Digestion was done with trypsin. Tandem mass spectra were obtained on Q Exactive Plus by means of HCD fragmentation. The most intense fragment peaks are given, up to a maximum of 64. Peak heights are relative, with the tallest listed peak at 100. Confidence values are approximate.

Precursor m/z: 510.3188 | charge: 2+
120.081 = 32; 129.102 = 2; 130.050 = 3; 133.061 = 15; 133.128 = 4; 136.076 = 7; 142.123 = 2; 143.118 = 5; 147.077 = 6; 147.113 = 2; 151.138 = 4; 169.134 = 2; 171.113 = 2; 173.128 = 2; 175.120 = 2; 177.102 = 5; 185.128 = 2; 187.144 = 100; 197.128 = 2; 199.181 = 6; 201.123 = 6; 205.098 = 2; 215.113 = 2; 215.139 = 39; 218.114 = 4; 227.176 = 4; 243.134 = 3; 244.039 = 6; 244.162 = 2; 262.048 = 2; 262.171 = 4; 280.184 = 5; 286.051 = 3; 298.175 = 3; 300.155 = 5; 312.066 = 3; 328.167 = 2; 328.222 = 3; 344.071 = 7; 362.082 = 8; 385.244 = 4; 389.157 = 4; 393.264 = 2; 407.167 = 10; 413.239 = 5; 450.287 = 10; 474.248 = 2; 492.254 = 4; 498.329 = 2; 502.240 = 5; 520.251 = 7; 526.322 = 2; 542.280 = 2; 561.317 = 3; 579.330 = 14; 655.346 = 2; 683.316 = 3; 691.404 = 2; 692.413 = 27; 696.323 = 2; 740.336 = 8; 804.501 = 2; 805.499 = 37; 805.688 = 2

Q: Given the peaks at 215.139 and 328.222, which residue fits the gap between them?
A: The observed gap, 113.083, agrees with the residue mass of leucine or isoleucine (L/I), 113.084.

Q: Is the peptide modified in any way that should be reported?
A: Yes, the peptide bears a SILAC label on K9.

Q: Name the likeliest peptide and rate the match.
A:
1. TLILEGLEK[Label:2H(4)] (confident)

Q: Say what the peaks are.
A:
mz,ion
133.128,y1-H2O
143.118,int GL-CO
151.138,y1
171.113,int GL
187.144,a2
197.128,b2-H2O
199.181,int LI-CO
215.139,b2
227.176,int LI
243.134,int LE
262.171,y2-H2O
280.184,y2
300.155,int LEG
328.222,b3
393.264,y3
413.239,int ILEG
450.287,y4
561.317,y5-H2O
579.330,y5
692.413,y6
805.499,y7

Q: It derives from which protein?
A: von Willebrand factor A domain-containing protein 8 (VWA8, A3KMH1), residues 172 to 180.

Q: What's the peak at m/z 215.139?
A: It is b2 at m/z 215.139: the first 2 residues (TL), charge 1+.

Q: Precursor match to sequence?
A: The calculated m/z comes out at 510.3179, for an error of +1.8 ppm.